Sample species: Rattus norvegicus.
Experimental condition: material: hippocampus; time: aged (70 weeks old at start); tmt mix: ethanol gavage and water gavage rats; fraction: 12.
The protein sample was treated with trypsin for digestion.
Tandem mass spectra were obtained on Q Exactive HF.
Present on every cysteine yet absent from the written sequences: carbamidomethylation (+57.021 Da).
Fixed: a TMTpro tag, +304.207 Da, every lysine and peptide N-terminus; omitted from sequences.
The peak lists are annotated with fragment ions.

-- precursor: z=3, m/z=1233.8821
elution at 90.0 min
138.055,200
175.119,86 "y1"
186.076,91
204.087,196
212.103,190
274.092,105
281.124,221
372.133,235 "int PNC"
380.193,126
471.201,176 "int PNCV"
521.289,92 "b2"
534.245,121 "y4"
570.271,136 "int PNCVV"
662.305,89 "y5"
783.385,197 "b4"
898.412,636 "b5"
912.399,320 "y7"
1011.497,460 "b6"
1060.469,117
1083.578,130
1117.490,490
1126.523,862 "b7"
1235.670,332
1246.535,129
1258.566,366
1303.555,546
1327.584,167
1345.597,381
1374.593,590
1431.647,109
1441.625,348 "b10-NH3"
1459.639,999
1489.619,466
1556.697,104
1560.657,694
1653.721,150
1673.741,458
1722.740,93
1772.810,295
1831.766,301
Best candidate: SEFDDIDMSNPNCVVIADAGEGFSYQNMNR (confidence 0.90)
PTMs: only the fixed ones; Chemical formula: C149[13C]7H236N40[15N]2O56S3; Monoisotopic mass: 3698.6248 Da; Precursor mass error: -0.1 ppm; Explained intensity: 32%